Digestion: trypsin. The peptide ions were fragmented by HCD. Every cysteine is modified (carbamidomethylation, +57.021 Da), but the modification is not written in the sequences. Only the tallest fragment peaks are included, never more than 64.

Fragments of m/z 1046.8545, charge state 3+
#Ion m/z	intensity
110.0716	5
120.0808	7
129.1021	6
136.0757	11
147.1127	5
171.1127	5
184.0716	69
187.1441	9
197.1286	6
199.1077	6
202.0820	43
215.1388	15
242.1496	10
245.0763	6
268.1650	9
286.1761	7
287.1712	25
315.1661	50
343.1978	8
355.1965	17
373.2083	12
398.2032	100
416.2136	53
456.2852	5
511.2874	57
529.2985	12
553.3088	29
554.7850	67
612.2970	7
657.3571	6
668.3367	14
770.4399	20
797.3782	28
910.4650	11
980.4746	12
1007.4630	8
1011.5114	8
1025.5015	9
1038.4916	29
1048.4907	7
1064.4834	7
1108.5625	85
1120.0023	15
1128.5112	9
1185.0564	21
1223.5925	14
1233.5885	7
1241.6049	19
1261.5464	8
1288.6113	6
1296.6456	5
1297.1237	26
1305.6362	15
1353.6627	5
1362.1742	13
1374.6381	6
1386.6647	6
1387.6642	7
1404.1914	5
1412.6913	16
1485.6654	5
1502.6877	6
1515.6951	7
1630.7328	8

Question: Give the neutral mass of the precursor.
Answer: It is 3137.542 Da, since (m/z − 1.00728) × 3 gives that value.

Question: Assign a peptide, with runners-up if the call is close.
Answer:
#1 [+43.0058]-SALTIQLIQNHFVDEYDPTIEDSYRK (99%)

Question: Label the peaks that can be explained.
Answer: 110.0716 (immonium H) | 120.0808 (immonium F) | 129.1021 (y1-H2O) | 136.0757 (immonium Y) | 147.1127 (y1) | 171.1127 (int PT-CO) | 184.0716 (b2-H2O) | 187.1441 (int LT-CO) | 197.1286 (int LT-H2O) | 199.1077 (int PT) | 202.0820 (b2) | 215.1388 (int LT) | 242.1496 (int IQ) | 245.0763 (int DE) | 268.1650 (int ALT-H2O) | 286.1761 (int ALT) | 287.1712 (a3) | 315.1661 (b3) | 343.1978 (int TIQ) | 398.2032 (b4-H2O) | 416.2136 (b4) | 511.2874 (b5-H2O) | 529.2985 (b5) | 553.3088 (y4) | 554.7850 (y9^2) | 612.2970 (y10^2) | 657.3571 (b6) | 668.3367 (y5) | 770.4399 (b7) | 797.3782 (y6) | 910.4650 (y7) | 1007.4630 (y16^2) | 1011.5114 (y8) | 1064.4834 (y17^2) | 1108.5625 (y9) | 1120.0023 (y18-NH3^2) | 1128.5112 (y18^2) | 1185.0564 (y19^2) | 1223.5925 (y10) | 1241.6049 (y20^2) | 1297.1237 (y21-NH3^2) | 1305.6362 (y21^2) | 1353.6627 (y22-NH3^2) | 1362.1742 (y22^2) | 1386.6647 (y11) | 1387.6642 (y11 13C) | 1404.1914 (y23-NH3^2) | 1412.6913 (y23^2) | 1515.6951 (y12) | 1630.7328 (y13)

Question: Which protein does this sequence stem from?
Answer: GTPase HRas (HRAS, P01112), residues 17 to 42 (other genes whose proteins hold it: 2).